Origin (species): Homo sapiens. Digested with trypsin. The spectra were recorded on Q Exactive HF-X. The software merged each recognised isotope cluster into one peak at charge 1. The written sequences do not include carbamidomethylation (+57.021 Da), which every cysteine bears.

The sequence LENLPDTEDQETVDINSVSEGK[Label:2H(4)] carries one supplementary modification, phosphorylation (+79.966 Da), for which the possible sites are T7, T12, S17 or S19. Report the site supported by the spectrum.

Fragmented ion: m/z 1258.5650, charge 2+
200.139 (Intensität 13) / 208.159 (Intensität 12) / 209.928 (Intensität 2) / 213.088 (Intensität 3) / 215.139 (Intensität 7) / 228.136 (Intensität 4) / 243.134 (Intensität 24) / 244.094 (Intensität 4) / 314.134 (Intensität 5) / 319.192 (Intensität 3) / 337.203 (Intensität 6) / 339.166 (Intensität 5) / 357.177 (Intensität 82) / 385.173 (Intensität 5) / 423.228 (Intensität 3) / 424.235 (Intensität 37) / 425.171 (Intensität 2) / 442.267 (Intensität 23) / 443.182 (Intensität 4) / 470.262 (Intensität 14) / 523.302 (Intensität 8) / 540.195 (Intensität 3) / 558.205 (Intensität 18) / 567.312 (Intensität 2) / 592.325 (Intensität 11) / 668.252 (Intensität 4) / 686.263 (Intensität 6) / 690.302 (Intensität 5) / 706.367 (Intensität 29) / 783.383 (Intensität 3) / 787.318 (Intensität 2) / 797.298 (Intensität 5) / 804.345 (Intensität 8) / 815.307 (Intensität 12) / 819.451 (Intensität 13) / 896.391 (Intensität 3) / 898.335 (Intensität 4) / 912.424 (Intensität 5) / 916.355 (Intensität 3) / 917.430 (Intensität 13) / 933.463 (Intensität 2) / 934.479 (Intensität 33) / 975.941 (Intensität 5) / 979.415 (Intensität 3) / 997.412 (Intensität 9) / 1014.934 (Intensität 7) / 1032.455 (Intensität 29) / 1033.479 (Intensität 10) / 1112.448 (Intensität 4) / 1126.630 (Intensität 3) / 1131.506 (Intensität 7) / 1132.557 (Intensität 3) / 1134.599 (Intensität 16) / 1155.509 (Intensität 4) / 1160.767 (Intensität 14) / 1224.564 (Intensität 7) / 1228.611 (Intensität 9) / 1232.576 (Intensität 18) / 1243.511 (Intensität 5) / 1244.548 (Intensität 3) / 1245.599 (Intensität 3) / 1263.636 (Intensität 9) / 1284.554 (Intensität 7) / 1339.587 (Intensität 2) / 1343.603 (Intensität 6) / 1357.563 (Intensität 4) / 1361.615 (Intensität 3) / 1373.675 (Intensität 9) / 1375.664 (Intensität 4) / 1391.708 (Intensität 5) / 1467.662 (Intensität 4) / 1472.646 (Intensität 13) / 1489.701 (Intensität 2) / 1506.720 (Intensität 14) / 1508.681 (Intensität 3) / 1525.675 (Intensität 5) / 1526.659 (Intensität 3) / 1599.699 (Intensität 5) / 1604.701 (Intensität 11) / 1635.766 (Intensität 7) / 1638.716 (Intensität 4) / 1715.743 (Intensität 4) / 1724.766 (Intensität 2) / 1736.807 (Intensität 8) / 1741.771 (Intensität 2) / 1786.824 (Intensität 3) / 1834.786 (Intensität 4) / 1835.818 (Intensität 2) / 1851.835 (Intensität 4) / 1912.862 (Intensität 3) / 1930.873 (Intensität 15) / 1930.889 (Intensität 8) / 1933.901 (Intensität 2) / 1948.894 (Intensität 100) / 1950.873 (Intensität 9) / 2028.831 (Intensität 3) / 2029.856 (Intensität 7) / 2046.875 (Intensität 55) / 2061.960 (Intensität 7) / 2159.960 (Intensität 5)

Modified at S17: LENLPDTEDQETVDINS[Phospho]VSEGK[Label:2H(4)]. A modification at S17 accounts for y4 at 424.235 and y5 at 523.302, whereas one at S19 does not. A modification at S17 accounts for y7 at 804.345, y8 at 917.430 and y9 at 1032.455, whereas one at T12 does not. A fit to y8 at 917.430, y9 at 1032.455 and y11 at 1232.576 is obtained with S17 and not with T7.

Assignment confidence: 99%
Annotated peaks: [(208.16, "y2"), (337.20, "y3"), (424.24, "y4"), (523.30, "y5"), (690.30, "y6"), (804.35, "y7"), (917.43, "y8"), (1032.46, "y9"), (1232.58, "y11"), (1361.62, "y12"), (1604.70, "y14"), (1834.79, "y16"), (2046.88, "y18"), (2159.96, "y19"), (243.13, "b2"), (357.18, "b3"), (470.26, "b4"), (567.31, "b5"), (783.38, "b7"), (912.42, "b8"), (1155.51, "b10"), (1284.55, "b11"), (1599.70, "b14"), (319.19, "y3-H2O"), (592.33, "y6-H3PO4"), (706.37, "y7-H3PO4"), (787.32, "y7-NH3"), (819.45, "y8-H3PO4"), (934.48, "y9-H3PO4"), (1134.60, "y11-H3PO4"), (1263.64, "y12-H3PO4"), (1343.60, "y12-H2O"), (1391.71, "y13-H3PO4"), (1472.65, "y13-NH3"), (1506.72, "y14-H3PO4"), (1635.77, "y15-H3PO4"), (1715.74, "y15-H2O"), (1736.81, "y16-H3PO4"), (1851.84, "y17-H3PO4"), (1948.89, "y18-H3PO4"), (2029.86, "y18-NH3"), (1014.93, "y18-H2O++"), (2061.96, "y19-H3PO4"), (339.17, "b3-H2O"), (1467.66, "b13-NH3"), (215.14, "a2"), (442.27, "a4"), (200.14, "int(NL-CO)"), (213.09, "int(PD)"), (228.14, "int(NL)"), (244.09, "int(EN)"), (314.13, "int(PDT)"), (558.21, "int(PDTED)"), (686.26, "int(PDTEDQ)")]